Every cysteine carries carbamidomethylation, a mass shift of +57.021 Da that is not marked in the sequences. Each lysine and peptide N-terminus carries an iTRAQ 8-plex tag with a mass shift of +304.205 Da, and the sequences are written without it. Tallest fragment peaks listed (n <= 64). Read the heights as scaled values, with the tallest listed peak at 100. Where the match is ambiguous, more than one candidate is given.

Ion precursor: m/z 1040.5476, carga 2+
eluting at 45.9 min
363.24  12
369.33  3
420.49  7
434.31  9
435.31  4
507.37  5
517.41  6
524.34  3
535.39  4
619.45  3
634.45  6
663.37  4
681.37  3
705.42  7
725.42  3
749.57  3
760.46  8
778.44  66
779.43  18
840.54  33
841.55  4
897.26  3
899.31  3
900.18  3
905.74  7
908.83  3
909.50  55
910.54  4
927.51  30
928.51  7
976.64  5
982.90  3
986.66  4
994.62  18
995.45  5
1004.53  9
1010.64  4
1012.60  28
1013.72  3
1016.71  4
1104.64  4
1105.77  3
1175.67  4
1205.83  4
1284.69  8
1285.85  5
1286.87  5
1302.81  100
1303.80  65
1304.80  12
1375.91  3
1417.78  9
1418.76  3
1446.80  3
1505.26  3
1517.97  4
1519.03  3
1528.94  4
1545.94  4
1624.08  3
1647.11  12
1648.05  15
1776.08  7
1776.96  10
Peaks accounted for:
363.24: y3 +STR
634.45: y6 +ASL
705.42: y7 +A
1104.64: y11
1205.83: y12 +T
1302.81: y13 +P
1417.78: y14 +D
1545.94: y15 +Q
434.31: b1 +E
535.39: b2 +T
663.37: b3 +Q
778.44: b4 +D
976.64: b6 +PT
1175.67: b8 +AQ
1446.80: b11 +SLA
1517.97: b12 +A
1284.69: y13-H2O
760.46: b4-H2O
507.37: a2
1776.96: a15
779.43: b4 isotope
1105.77: y11 isotope
1285.85: y13-H2O isotope
1303.80: y13 isotope
1519.03: b12 isotope
Best hit: ETQDPTAQSLAASLSTR
Estimated probability: 99%
Modified residues: only the fixed ones | Formula: C79[13C]7H146N25[15N]O33 | Monoisotopic mass: 2079.0751 Da | Intensity explained: 53% | Cleavages seen: 11 of 16 | Order not shown by the fragments: A7-Q8, S9-L10, S13-L14, S15-R17

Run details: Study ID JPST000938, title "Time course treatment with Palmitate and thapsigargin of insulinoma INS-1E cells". Organism: Rattus rattus. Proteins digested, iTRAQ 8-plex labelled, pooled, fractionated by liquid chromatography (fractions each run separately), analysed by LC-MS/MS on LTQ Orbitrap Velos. Experimental condition: material: INS-1E insulinoma cells; strain: INS-1E. Digestion was done with trypsin. The instrument was LTQ Orbitrap Velos, and the fragmentation method was CID. Fragment masses are of low resolution, good to about 0.5 m/z.